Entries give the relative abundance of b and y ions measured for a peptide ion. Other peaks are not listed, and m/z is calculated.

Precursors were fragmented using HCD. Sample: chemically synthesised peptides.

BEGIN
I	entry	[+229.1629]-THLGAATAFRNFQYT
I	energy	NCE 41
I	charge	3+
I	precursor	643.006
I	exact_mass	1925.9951
Peak | m/z | int | Annotation
:-: | :-: | :-: | :-:
1 | 120.07 | 120 | y1
2 | 234.64 | 180 | b2^2+
3 | 283.13 | 70 | y2
4 | 291.18 | 130 | b3^2+
5 | 319.69 | 749 | b4^2+
6 | 331.22 | 290 | b1
7 | 355.21 | 290 | b5^2+
8 | 390.73 | 80 | b6^2+
9 | 468.28 | 999 | b2
10 | 476.77 | 20 | b8^2+
11 | 581.36 | 90 | b3
12 | 628.36 | 40 | b10^2+
13 | 638.38 | 100 | b4
14 | 685.38 | 50 | b11^2+
15 | 709.42 | 60 | b5
16 | 758.91 | 20 | b12^2+
17 | 780.46 | 40 | b6
18 | 822.94 | 20 | b13^2+
19 | 828.40 | 20 | y6
20 | 975.47 | 20 | y7
21 | 1046.51 | 30 | y8
22 | 1147.55 | 20 | y9
23 | 1218.59 | 10 | y10
24 | 1346.65 | 10 | y12
END

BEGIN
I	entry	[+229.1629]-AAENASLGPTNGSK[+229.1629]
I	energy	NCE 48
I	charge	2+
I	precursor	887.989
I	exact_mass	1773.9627
Peak | m/z | int | Annotation
:-: | :-: | :-: | :-:
1 | 301.21 | 999 | b1
2 | 372.24 | 599 | b2
3 | 376.28 | 300 | y1
4 | 463.31 | 140 | y2
5 | 501.29 | 659 | b3
6 | 520.33 | 230 | y3
7 | 615.33 | 739 | b4
8 | 634.37 | 130 | y4
9 | 686.37 | 350 | b5
10 | 735.42 | 40 | y5
11 | 773.40 | 270 | b6
12 | 832.47 | 90 | y6
13 | 886.48 | 60 | b7
14 | 889.49 | 90 | y7
15 | 943.50 | 50 | b8
16 | 1002.58 | 20 | y8
END

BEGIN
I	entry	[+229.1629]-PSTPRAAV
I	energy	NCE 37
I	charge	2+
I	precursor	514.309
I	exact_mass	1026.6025
Peak | m/z | int | Annotation
:-: | :-: | :-: | :-:
1 | 118.09 | 140 | y1
2 | 189.12 | 230 | y2
3 | 260.16 | 30 | y3
4 | 384.73 | 689 | b5^2+
5 | 414.26 | 180 | b2
6 | 420.25 | 160 | b6^2+
7 | 455.77 | 210 | b7^2+
8 | 513.31 | 300 | y5
9 | 515.30 | 999 | b3
10 | 614.36 | 110 | y6
11 | 701.39 | 170 | y7
END

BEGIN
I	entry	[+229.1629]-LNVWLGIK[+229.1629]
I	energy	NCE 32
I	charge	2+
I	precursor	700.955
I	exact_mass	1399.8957
Peak | m/z | int | Annotation
:-: | :-: | :-: | :-:
1 | 343.25 | 999 | b1
2 | 376.28 | 490 | y1
3 | 457.30 | 250 | b2
4 | 489.36 | 90 | y2
5 | 546.38 | 410 | y3
6 | 556.37 | 320 | b3
7 | 659.47 | 280 | y4
8 | 742.44 | 250 | b4
9 | 845.54 | 420 | y5
10 | 855.53 | 230 | b5
11 | 912.55 | 130 | b6
12 | 944.61 | 100 | y6
13 | 1025.63 | 150 | b7
14 | 1058.66 | 340 | y7
END

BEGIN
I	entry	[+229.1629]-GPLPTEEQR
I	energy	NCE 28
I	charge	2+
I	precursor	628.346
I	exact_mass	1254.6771
Peak | m/z | int | Annotation
:-: | :-: | :-: | :-:
1 | 175.12 | 230 | y1
2 | 287.19 | 250 | b1
3 | 303.18 | 999 | y2
4 | 432.22 | 230 | y3
5 | 497.33 | 310 | b3
6 | 695.43 | 50 | b5
7 | 759.36 | 110 | y6
8 | 824.47 | 180 | b6
9 | 953.51 | 410 | b7
10 | 969.50 | 100 | y8
11 | 1081.57 | 70 | b8
END

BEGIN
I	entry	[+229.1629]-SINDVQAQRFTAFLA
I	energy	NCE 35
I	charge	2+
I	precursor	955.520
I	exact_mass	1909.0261
Peak | m/z | int | Annotation
:-: | :-: | :-: | :-:
1 | 317.20 | 380 | b1
2 | 430.29 | 190 | b2
3 | 544.33 | 90 | b3
4 | 621.34 | 140 | b9^2+
5 | 659.36 | 999 | b4
6 | 745.40 | 180 | b11^2+
7 | 758.42 | 270 | b5
8 | 780.92 | 290 | b12^2+
9 | 854.45 | 519 | b13^2+
10 | 886.48 | 320 | b6
11 | 911.00 | 200 | b14^2+
12 | 957.52 | 170 | b7
13 | 1085.58 | 140 | b8
14 | 1152.62 | 80 | y10
15 | 1251.68 | 420 | y11
16 | 1480.75 | 200 | y13
END

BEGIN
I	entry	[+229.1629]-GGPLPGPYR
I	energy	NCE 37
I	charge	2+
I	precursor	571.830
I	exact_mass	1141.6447
Peak | m/z | int | Annotation
:-: | :-: | :-: | :-:
1 | 175.12 | 450 | y1
2 | 287.19 | 150 | b1
3 | 338.18 | 10 | y2
4 | 344.21 | 290 | b2
5 | 435.24 | 40 | y3
6 | 441.27 | 130 | b3
7 | 492.26 | 40 | y4
8 | 554.35 | 999 | b4
9 | 589.31 | 300 | y5
10 | 651.40 | 20 | b5
11 | 702.39 | 20 | y6
12 | 708.42 | 529 | b6
13 | 799.45 | 100 | y7
14 | 856.47 | 120 | y8
END

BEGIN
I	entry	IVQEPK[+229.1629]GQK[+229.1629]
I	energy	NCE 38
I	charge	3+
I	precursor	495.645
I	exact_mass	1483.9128
Peak | m/z | int | Annotation
:-: | :-: | :-: | :-:
1 | 213.16 | 80 | b2
2 | 341.22 | 50 | b3
3 | 376.28 | 110 | y1
4 | 459.81 | 70 | y4^2+
5 | 504.33 | 20 | y2
6 | 508.34 | 999 | y5^2+
7 | 561.36 | 80 | y3
8 | 572.86 | 200 | y6^2+
9 | 636.89 | 260 | y7^2+
10 | 686.42 | 50 | y8^2+
END

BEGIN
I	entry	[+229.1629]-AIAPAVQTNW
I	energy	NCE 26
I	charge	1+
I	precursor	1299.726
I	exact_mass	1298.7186
Peak | m/z | int | Annotation
:-: | :-: | :-: | :-:
1 | 301.21 | 110 | b1
2 | 319.14 | 10 | y2
3 | 414.29 | 370 | b2
4 | 420.19 | 10 | y3
5 | 485.33 | 999 | b3
6 | 548.25 | 60 | y4
7 | 582.38 | 50 | b4
8 | 647.31 | 30 | y5
9 | 653.42 | 450 | b5
10 | 752.49 | 939 | b6
11 | 815.40 | 739 | y7
12 | 880.55 | 719 | b7
13 | 886.44 | 360 | y8
14 | 981.59 | 420 | b8
15 | 999.53 | 70 | y9
16 | 1095.64 | 490 | b9
END

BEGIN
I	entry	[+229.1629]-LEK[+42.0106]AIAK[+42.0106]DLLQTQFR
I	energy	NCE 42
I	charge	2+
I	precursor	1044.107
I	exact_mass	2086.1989
Peak | m/z | int | Annotation
:-: | :-: | :-: | :-:
1 | 175.12 | 619 | y1
2 | 322.19 | 180 | y2
3 | 343.25 | 879 | b1
4 | 450.25 | 130 | y3
5 | 472.30 | 949 | b2
6 | 551.29 | 190 | y4
7 | 642.40 | 959 | b3
8 | 679.35 | 130 | y5
9 | 713.44 | 999 | b4
10 | 792.44 | 100 | y6
11 | 826.52 | 470 | b5
12 | 897.56 | 260 | b6
13 | 905.52 | 649 | y7
14 | 1020.55 | 80 | y8
15 | 1067.67 | 50 | b7
16 | 1182.69 | 170 | b8
17 | 1190.65 | 40 | y9
18 | 1261.69 | 100 | y10
19 | 1295.78 | 30 | b9
20 | 1374.77 | 50 | y11
21 | 1445.81 | 40 | y12
END